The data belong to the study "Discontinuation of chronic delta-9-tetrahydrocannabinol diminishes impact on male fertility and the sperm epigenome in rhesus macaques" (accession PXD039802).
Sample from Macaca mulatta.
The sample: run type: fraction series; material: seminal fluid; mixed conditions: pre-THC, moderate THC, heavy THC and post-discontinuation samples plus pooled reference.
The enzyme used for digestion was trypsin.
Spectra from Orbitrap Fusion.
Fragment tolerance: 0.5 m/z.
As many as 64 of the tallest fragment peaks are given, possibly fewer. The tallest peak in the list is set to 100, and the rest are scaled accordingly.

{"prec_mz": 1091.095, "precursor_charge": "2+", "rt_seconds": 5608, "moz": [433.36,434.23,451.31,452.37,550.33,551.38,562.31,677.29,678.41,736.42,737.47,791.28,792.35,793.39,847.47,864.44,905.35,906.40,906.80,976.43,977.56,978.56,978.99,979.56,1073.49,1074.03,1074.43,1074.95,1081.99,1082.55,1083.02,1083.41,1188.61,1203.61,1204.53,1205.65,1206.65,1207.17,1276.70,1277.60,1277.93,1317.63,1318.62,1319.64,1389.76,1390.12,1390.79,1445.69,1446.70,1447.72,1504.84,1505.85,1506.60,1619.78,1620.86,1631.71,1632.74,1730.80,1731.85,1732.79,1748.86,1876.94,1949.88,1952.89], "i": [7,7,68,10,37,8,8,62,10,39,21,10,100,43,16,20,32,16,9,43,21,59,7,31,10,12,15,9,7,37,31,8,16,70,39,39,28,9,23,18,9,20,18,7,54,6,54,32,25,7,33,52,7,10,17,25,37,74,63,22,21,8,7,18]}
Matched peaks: 434.23 = y1-NH3+; 451.31 = y1+; 452.37 = y1+ M+1; 550.33 = y2+; 551.38 = y2+ M+1; 562.31 = b2+; 677.29 = b3+; 678.41 = b3+ M+1; 736.42 = y3+; 737.47 = y3+ M+1; 792.35 = b4+; 793.39 = b4+ M+1; 847.47 = y4-NH3+; 864.44 = y4+; 905.35 = b5+; 906.40 = b5+ M+1; 976.43 = b6+; 977.56 = b6+ M+1; 978.56 = y5+; 1073.49 = b7-NH3+; 1081.99 = precursor-H2O++; 1083.02 = precursor-NH3++; 1188.61 = y7-NH3+; 1203.61 = b8+; 1204.53 = b8+ M+1; 1205.65 = y7+; 1206.65 = y7+ M+1; 1276.70 = y8+; 1277.60 = y8+ M+1; 1317.63 = b9+; 1318.62 = b9+ M+1; 1389.76 = y9+; 1445.69 = b10+; 1446.70 = b10+ M+1; 1504.84 = y10+; 1619.78 = y11+; 1631.71 = b11+; 1730.80 = b12+; 1731.85 = b12+ M+1; 1748.86 = y12+
Top hit: [TMTpro]-QEDDLANINQWVK[TMTpro] (prob. 0.99)
Modified residues: a TMTpro tag on the N-terminus and a TMTpro tag on K13; Theoretical neutral mass: 2180.1723 Da; Share of listed intensity explained: 76%; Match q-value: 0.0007